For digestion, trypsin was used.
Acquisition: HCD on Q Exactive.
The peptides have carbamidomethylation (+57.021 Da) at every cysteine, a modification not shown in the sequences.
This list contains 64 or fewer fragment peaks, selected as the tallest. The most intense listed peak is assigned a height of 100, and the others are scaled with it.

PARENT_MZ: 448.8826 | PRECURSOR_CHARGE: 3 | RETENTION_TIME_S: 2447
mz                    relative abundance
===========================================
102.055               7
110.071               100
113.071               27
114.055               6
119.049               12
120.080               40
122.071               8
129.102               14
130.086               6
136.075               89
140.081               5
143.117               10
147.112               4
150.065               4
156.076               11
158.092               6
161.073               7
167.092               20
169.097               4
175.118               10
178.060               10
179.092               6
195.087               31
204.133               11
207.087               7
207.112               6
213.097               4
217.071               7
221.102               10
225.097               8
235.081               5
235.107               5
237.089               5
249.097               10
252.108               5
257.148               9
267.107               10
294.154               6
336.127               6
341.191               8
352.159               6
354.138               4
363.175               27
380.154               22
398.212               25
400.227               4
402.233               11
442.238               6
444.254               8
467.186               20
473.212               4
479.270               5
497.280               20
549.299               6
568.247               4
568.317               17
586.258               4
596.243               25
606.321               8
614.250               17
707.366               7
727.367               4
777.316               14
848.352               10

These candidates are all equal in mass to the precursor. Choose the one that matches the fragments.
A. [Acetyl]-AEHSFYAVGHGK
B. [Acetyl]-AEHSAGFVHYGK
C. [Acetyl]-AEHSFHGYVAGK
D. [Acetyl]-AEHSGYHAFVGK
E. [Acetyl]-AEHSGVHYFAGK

Answer: A
b and y ions with a match: 12 for A, 5 for B, 6 for C, 5 for D and 5 for E.

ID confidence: 99%
Peak assignments:
imm E: 102.055
imm H: 110.071
b1: 114.055
imm F: 120.080
y1-H2O: 129.102
y1-NH3: 130.086
imm Y: 136.075
y1: 147.112
internal GH-CO: 167.092
internal GH: 195.087
y2: 204.133
internal HS-H2O: 207.087
internal SF-CO: 207.112
internal HS: 225.097
internal SF: 235.107
internal EH-H2O: 249.097
internal GHG: 252.108
internal EH: 267.107
internal VGH: 294.154
internal EHS-H2O: 336.127
y3: 341.191
a3: 352.159
internal EHS: 354.138
b3: 380.154
y4: 398.212
b4: 467.186
y5: 497.280
y6: 568.317
a5: 586.258
b5-H2O: 596.243
b5: 614.250
b6: 777.316
b7: 848.352